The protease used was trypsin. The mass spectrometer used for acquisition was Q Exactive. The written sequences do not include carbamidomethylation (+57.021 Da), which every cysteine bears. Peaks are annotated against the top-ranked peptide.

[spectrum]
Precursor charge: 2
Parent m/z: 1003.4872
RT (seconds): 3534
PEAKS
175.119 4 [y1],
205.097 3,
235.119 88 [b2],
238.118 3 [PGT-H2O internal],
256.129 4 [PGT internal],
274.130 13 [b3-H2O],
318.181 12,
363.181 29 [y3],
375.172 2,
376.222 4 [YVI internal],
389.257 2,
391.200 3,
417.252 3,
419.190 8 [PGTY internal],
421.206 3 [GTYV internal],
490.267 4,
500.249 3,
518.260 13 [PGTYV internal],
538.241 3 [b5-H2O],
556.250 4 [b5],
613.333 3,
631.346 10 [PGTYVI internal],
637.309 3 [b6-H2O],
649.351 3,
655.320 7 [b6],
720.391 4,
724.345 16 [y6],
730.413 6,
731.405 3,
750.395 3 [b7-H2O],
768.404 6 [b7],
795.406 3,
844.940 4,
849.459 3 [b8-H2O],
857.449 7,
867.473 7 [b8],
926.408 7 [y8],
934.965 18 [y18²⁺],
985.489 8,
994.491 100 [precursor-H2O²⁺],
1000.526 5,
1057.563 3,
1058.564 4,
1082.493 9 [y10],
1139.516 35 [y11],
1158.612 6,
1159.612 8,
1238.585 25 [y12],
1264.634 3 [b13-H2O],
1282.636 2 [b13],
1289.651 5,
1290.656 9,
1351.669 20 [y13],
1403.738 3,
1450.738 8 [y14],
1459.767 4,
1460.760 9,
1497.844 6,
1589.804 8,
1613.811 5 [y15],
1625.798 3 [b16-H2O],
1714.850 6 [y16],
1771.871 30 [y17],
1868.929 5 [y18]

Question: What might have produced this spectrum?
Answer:
1. HPGTYVIVGGVSDVFDMGR, 0.90